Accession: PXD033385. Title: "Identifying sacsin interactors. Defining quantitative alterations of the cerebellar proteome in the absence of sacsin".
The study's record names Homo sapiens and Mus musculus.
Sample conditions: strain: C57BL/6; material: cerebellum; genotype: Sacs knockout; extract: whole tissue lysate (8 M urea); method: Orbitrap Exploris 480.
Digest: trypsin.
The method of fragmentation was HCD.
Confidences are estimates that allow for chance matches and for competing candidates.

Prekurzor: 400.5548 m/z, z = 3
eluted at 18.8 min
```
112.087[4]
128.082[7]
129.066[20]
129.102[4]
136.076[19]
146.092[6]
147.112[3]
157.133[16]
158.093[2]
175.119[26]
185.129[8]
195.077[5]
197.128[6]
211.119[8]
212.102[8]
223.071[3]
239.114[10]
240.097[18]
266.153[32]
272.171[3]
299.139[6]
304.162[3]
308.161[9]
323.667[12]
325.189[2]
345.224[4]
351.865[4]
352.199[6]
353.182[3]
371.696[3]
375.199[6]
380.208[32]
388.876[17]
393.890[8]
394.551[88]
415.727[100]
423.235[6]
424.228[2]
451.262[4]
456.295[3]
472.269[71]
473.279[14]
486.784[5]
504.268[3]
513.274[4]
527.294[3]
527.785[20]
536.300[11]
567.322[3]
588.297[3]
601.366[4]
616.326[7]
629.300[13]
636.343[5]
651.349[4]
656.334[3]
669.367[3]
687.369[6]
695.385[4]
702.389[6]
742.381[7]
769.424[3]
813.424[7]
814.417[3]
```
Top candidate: QQIALDRAER
Estimated probability: 99%
Formula: C49H86N18O17
Calculated mass: 1198.6418 Da
Precursor mass error: +0.6 ppm
Backbone bonds with an ion: 9 of 9
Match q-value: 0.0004
Fragment annotation:
112.087  immonium R-NH3
157.133  internal-IA-CO
158.093  y1-NH3+
175.119  y1+
185.129  internal-IA
239.114  b2-H2O+
240.097  b2-NH3+
266.153  y4++
304.162  y2+
323.667  y5++
352.199  b3-H2O+
353.182  b3-NH3+
371.696  y6-NH3++
375.199  y3+
380.208  y6++
394.551  p-H2O+++
415.727  y7++
423.235  b4-H2O+
472.269  y8++
504.268  b9-H2O++
513.274  b9++
527.294  y9-H2O++
527.785  y9-NH3++
536.300  y9++
629.300  y5-NH3+
651.349  b6-H2O+
742.381  y6-NH3+
813.424  y7-NH3+